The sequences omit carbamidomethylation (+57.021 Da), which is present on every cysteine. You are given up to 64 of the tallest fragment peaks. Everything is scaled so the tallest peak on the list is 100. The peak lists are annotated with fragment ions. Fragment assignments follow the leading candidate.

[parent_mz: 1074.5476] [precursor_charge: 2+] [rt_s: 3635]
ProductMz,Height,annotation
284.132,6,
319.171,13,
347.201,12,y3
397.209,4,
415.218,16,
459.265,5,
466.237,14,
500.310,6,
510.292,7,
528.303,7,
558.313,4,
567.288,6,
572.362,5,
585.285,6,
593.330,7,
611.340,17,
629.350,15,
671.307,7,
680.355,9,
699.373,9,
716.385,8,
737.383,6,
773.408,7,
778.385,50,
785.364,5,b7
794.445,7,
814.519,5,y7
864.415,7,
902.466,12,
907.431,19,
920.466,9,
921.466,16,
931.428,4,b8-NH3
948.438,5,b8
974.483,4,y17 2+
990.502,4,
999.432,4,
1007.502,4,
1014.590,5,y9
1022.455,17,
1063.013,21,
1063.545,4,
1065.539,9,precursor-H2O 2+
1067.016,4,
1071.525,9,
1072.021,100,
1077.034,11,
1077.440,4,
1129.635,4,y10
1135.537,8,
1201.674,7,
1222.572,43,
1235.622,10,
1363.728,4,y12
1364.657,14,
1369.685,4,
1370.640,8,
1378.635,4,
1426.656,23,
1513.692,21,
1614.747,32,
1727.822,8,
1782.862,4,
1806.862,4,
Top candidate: SLIENNNYADAEQLLLTAR
How sure: 0.50
Alternative assignments: something unlisted (0.50)
Precursor neutral mass: 2147.081 Da

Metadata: The origin of the sample is Arabidopsis thaliana. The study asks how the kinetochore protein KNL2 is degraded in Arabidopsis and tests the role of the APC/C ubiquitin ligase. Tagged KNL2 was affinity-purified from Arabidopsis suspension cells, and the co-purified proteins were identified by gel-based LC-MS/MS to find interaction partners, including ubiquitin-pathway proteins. Digestion was done with trypsin. Note that the instrument was maXis.